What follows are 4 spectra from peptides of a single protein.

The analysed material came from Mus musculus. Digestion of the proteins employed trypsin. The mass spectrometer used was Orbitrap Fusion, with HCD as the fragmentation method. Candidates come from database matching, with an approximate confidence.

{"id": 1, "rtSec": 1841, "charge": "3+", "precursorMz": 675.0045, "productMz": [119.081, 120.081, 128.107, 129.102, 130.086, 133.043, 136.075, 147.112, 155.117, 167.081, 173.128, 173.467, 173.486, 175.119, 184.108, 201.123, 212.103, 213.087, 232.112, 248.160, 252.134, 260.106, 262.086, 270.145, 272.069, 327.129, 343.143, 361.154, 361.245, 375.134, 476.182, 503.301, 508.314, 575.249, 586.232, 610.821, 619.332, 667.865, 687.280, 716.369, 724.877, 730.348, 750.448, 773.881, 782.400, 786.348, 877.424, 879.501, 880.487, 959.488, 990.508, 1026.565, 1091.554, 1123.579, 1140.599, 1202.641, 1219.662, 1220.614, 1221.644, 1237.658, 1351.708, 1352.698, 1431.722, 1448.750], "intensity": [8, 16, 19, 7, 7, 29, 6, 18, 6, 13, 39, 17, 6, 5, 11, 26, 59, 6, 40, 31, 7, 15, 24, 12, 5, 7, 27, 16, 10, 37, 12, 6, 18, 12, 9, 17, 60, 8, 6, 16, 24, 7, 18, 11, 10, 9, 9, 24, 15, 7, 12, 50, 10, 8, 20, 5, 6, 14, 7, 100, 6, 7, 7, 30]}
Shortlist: {"VTC(+57.02)VDPNPNFEK(+114.04)FLTK": "99%"}
Explained peaks: 147.112 (y1), 248.160 (y2), 361.245 (y3), 508.314 (y4), 750.448 (y5), 879.501 (y6), 1026.565 (y7), 1140.599 (y8), 1237.658 (y9), 619.332 (y9^2), 1351.708 (y10), 1448.750 (y11), 724.877 (y11^2), 782.400 (y12^2), 201.123 (b2), 361.154 (b3), 575.249 (b5), 786.348 (b7), 129.102 (y1-H2O), 130.086 (y1-NH3), 1123.579 (y8-NH3), 1219.662 (y9-H2O), 1220.614 (y9-NH3), 610.821 (y9-NH3^2), 1431.722 (y11-NH3), 716.369 (y11-NH3^2), 773.881 (y12-NH3^2), 343.143 (b3-H2O), 173.128 (a2), 184.108 (int(PN-CO)), 212.103 (int(PN)), 213.087 (int(DP)), 232.112 (int(C(+57.02)V-CO)), 260.106 (int(C(+57.02)V)), 262.086 (int(TC(+57.02))), 327.129 (int(DPN)), 375.134 (int(C(+57.02)VD)), 476.182 (int(TC(+57.02)VD)), 503.301 (int(K(+114.04)FL)), 730.348 (int(PNFEK(+114.04))), 877.424 (int(PNFEK(+114.04)F)), 120.081 (imm. F), 133.043 (imm. C(cam))

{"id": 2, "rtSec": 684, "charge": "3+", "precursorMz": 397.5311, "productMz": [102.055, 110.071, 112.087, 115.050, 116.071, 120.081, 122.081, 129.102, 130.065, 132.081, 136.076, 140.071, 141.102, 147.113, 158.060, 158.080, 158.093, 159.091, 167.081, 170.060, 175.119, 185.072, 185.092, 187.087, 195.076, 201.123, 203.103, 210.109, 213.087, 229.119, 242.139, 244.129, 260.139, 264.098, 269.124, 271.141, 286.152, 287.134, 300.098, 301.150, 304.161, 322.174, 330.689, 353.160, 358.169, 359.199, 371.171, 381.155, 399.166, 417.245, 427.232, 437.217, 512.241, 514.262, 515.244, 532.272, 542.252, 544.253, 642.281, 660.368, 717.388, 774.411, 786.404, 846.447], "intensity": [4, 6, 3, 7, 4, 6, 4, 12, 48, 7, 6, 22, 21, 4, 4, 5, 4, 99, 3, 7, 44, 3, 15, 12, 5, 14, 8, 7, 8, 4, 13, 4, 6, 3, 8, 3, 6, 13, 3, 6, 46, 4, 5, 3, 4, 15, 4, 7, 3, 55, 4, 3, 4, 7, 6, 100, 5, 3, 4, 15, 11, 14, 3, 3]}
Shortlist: {"ETWK(+114.04)DIER": "99%"}
Explained peaks: 175.119 (y1), 304.161 (y2), 417.245 (y3), 532.272 (y4), 774.411 (y5), 158.093 (y1-NH3), 286.152 (y2-H2O), 287.134 (y2-NH3), 514.262 (y4-H2O), 515.244 (y4-NH3), 213.087 (b2-H2O), 399.166 (b3-H2O), 642.281 (b4-NH3), 102.055 (a1), 203.103 (a2), 201.123 (int(DI-CO)), 229.119 (int(DI)), 358.169 (int(K(+114.04)D)), 544.253 (int(WK(+114.04)D)), 112.087 (imm. R-NH3), 159.091 (imm. W)

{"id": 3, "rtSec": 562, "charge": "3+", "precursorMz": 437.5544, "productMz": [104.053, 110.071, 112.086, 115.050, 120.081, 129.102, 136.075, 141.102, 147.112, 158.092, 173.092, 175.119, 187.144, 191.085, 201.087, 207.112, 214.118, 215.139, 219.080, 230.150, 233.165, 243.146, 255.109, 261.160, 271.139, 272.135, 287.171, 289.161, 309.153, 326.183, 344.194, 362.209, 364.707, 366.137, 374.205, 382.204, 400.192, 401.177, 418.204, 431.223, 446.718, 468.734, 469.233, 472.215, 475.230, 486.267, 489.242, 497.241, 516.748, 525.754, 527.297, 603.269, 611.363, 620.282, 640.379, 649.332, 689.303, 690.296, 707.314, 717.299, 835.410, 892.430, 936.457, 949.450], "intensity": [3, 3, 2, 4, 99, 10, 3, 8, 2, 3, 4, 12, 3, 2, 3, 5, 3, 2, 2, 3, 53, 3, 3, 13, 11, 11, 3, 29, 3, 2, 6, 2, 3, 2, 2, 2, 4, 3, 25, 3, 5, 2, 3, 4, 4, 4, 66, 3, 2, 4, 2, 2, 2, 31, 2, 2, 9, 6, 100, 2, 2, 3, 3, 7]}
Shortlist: {"FLTK(+114.04)SMAENR": "99%"}
Explained peaks: 175.119 (y1), 289.161 (y2), 418.204 (y3), 489.242 (y4), 620.282 (y5), 707.314 (y6), 949.450 (y7), 475.230 (y7^2), 525.754 (y8^2), 261.160 (b2), 362.209 (b3), 158.092 (y1-NH3), 272.135 (y2-NH3), 400.192 (y3-H2O), 401.177 (y3-NH3), 472.215 (y4-NH3), 689.303 (y6-H2O), 516.748 (y8-H2O^2), 344.194 (b3-H2O), 233.165 (a2), 173.092 (int(AE-CO)), 187.144 (int(LT-CO)), 191.085 (int(SM-CO)), 201.087 (int(AE)), 215.139 (int(LT)), 219.080 (int(SM)), 431.223 (int(TK(+114.04)S)), 104.053 (imm. M), 112.086 (imm. R-NH3), 120.081 (imm. F)

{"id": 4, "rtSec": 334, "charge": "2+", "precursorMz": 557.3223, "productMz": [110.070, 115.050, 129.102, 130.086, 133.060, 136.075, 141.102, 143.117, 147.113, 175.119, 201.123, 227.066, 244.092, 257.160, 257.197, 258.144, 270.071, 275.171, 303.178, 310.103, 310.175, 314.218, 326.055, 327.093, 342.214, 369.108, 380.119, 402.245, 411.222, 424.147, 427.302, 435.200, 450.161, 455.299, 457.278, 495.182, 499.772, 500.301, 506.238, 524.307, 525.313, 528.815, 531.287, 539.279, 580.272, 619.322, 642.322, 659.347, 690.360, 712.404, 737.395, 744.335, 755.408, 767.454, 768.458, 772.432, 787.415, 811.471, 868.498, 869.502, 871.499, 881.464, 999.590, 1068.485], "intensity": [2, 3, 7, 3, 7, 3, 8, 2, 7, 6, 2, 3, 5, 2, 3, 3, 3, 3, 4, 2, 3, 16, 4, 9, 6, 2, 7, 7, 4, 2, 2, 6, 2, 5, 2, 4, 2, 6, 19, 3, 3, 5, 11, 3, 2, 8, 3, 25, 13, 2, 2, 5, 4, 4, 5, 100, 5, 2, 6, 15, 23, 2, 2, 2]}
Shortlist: {"K(+114.04)VLQEVQR": "99%"}
Explained peaks: 175.119 (y1), 303.178 (y2), 402.245 (y3), 531.287 (y4), 659.347 (y5), 772.432 (y6), 871.499 (y7), 342.214 (b2), 455.299 (b3), 712.404 (b5), 811.471 (b6), 642.322 (y5-NH3), 755.408 (y6-NH3), 314.218 (a2), 427.302 (a3)

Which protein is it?
Thiol S-methyltransferase TMT1B (Tmt1b, Q9DD20).

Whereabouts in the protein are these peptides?
VTCVDPNPNFEKFLTK (94-109), FLTKSMAENR (106-115), KVLQEVQR (155-162), ETWKDIER (207-214).

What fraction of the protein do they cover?
The peptides include 38 of the 244 residues of the protein (16%).